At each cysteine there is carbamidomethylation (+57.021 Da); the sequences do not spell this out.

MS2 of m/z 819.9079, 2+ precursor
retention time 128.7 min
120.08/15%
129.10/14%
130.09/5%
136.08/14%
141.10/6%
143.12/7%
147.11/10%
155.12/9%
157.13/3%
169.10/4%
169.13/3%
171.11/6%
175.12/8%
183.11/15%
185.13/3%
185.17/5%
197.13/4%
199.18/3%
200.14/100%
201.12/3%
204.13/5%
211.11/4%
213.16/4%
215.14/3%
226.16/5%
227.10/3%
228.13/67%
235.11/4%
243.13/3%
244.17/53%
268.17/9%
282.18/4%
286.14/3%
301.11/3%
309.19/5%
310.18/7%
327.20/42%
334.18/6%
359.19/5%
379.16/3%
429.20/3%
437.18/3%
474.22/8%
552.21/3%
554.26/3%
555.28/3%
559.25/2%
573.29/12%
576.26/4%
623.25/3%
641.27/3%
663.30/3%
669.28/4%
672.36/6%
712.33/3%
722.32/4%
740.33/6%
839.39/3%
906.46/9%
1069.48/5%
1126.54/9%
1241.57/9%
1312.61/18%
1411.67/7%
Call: NLVADGYSFVVDDPK
Est. probability: 0.99
Runners-up: none close
PTMs: none
Theoretical neutral mass: 1637.7937 Da
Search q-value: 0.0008
Protein: Signal transducing adapter molecule 1 (stam-1, O01498)
Position in protein: 138-152
Observed mass: 1637.801 Da
What each peak is: 200.14 a2, 228.13 b2, 244.17 y2, 327.20 b3, 1312.61 y12, 120.08 imm. F, 136.08 imm. Y, 129.10 y1-18, 573.29 y5, 147.11 y1, 906.46 y8, 1241.57 y11, 1126.54 y10, 474.22 y4, 1411.67 y13, 310.18 b3-17, 143.12 int. VA-28, 672.36 y6, 334.18 int. SFV, 171.11 int. VA, 130.09 y1-17, 359.19 y3, 226.16 y2-18, 309.19 b3-18, 185.17 int. LV-28, 211.11 b2-17, 235.11 int. SF, 213.16 int. LV, 555.28 y5-18, 429.20 int. VVDD, 286.14 int. VAD

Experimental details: Species listed for the study: Caenorhabditis elegans and Homo sapiens. Digest: trypsin. Instrument used: Q Exactive HF. Fragmentation used: HCD.